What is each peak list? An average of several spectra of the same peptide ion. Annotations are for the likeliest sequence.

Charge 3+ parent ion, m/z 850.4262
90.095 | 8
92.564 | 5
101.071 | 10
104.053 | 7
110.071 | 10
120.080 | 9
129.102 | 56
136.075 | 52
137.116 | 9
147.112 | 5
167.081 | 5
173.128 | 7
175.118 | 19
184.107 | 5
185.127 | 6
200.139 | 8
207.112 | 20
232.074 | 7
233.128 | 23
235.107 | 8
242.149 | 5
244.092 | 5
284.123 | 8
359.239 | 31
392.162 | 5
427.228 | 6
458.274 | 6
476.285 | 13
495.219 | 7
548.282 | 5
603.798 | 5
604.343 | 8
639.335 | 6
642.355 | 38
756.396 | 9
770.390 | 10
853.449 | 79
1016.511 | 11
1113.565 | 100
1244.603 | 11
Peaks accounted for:
- 175.118: y1
- 359.239: y3
- 642.355: y6
- 756.396: y7
- 853.449: y8
- 427.228: y8^2
- 1016.511: y9
- 1113.565: y10
- 1244.603: y11
- 235.107: b2
- 476.285: b4
- 604.343: b5
- 603.798: b10^2
- 548.282: y10-H2O^2
- 458.274: b4-H2O
- 207.112: a2
- 185.127: internal-IA
- 200.139: internal-AK
- 232.074: internal-CQ
- 242.149: internal-LQ
- 244.092: internal-NE
- 284.123: internal-PAD
- 392.162: internal-MPY
- 495.219: internal-PNPAD
- 101.071: immonium Q
- 104.053: immonium M
- 136.075: immonium Y
Plausible peptides:
1. YAKLQKNECQVMPYPNPADIAR (99%)
Elemental formula: C112H177N31O33S2
Protein match: Dipeptide-binding protein (dppA, P23847)
Location: 254-275
Organism: Escherichia coli
Residues whose order the peaks leave open: Y1-A2, K3-L4, K6-Q10, P17-D19, I20-A21

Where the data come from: Taxon: Escherichia coli. The fragmentation method was HCD.